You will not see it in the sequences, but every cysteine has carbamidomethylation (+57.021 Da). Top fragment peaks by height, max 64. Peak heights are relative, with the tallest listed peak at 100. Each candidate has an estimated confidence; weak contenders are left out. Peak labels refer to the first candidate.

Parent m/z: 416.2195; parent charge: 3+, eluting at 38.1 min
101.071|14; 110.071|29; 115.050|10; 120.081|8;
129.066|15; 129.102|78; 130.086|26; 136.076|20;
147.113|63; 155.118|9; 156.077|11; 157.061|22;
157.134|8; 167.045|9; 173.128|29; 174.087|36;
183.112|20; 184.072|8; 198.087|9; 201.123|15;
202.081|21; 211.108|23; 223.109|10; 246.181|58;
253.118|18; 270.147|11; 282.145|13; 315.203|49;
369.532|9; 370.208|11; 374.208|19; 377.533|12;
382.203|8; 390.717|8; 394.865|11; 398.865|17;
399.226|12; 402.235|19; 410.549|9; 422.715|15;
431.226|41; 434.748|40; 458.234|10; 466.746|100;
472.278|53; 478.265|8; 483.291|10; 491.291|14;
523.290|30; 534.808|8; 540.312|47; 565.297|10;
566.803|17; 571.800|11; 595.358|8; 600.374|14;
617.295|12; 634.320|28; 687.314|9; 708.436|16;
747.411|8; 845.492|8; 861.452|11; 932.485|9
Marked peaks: {"y1 +K": 147.113, "y2 +V": 246.181, "y4 +PE": 472.278, "y5 +K": 600.374, "y6 +M(ox)": 747.411, "y6²⁺": 374.208, "y7 +N": 861.452, "y7²⁺": 431.226, "y8 +A": 932.485, "y8²⁺": 466.746, "y9²⁺ +L": 523.290, "y10²⁺ +S": 566.803, "b2 +NS": 202.081, "y1-H2O": 129.102, "y1-NH3": 130.086, "y7-CH4SO²⁺": 399.226, "y7-NH3²⁺": 422.715, "y8-CH4SO²⁺": 434.748, "y8-NH3²⁺": 458.234, "y9-CH4SO²⁺": 491.291, "y10-CH4SO²⁺": 534.808, "b2-H2O": 184.072, "a2": 174.087, "parent-NH3³⁺": 410.549, "internal SL-CO": 173.128, "internal SL-H2O": 183.112, "internal SL": 201.123}
Candidate sequences:
1. NSLANM(ox)KPEVK (confidence 99%)
Modifications: oxidation on M6
Elemental formula: C52H91N15O18S
Precursor error: -1.6 ppm
Explained intensity: 58%
Backbone bonds with an ion: 9 of 10
Protein: OmpA family protein (DWX27_06550, A0A3E4I2T6)
Organism: Bacteroides intestinalis
Order not shown by the fragments: P8-E9
Looks chimeric with: VIRPELHPASK [z=3] - y4 402.235, b5 595.358, b6 708.436, b7 845.492

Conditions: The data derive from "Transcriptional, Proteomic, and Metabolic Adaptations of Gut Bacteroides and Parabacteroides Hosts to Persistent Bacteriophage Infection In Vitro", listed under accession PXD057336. Protease used: trypsin. Instrument and fragmentation method: Orbitrap Exploris 480, HCD.